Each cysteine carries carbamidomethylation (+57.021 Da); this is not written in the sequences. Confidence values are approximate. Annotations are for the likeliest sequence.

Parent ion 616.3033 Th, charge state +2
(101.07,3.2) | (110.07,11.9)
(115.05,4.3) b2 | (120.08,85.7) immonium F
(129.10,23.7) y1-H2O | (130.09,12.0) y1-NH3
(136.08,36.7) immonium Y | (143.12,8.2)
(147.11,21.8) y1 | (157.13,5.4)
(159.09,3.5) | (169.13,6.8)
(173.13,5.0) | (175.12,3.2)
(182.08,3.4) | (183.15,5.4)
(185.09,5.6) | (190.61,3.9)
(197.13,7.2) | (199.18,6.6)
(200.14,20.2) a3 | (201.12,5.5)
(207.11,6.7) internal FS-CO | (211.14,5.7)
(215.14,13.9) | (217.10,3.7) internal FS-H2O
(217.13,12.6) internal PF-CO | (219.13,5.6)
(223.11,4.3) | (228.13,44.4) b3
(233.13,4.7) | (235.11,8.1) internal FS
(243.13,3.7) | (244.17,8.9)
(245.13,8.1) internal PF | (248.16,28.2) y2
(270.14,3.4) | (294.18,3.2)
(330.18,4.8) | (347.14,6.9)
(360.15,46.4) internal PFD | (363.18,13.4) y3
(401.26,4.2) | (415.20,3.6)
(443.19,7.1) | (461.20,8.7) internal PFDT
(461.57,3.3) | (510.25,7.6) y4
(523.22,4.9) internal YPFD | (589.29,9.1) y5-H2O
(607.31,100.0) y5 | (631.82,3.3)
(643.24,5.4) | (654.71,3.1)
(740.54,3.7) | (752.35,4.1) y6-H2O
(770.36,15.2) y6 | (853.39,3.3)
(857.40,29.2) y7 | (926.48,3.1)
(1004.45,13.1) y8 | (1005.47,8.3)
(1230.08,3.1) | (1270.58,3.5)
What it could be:
- GGIFSYPFDTK (confidence 99%)
Modified residues: none | Molecular formula: C59H82N12O17 | Precursor error: -0.0 ppm | Neutral mass: 1230.592 Da | Stretches of unproven order: none

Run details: Digestion of the proteins employed trypsin. Instrument for these spectra: Q Exactive. Peaks come from MaxQuant's processed lists, in which most multiply charged fragments are given as 1+.